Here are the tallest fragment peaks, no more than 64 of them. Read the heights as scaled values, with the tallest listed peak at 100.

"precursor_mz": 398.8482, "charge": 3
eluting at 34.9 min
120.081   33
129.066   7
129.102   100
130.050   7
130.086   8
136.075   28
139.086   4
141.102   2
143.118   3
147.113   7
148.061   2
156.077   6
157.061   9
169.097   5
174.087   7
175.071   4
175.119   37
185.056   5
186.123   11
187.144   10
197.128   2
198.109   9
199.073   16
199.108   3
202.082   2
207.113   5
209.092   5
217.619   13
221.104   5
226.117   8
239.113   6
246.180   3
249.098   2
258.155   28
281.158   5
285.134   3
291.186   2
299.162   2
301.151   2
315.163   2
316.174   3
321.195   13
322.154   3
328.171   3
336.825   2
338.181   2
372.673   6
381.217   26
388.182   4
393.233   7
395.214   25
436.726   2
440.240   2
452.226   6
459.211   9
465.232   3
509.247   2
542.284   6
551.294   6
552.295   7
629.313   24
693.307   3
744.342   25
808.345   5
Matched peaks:
y1 175.119
y2 322.154
y3 459.211
y5 693.307
y6 808.345
b2 202.082
y2-CH4SO 258.155
y3-CH4SO 395.214
y4-CH4SO 542.284
y5-CH4SO 629.313
y6-CH4SO 744.342
b2-NH3 185.056
a2 174.087
Imm-F 120.081
Call: NSGKDSFHM[+15.9949]R
Confidence in the match: 0.99
PTMs: oxidation on M9
Formula: C48H75N17O17S
Theoretical neutral mass: 1193.5248 Da
Matched intensity: 35%
Neutral mass: 1193.523 Da
Stretches of unproven order: N1-S2, G3-K4, S6-F7

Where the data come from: The digesting enzyme was trypsin. Data were collected with HCD fragmentation on Q Exactive.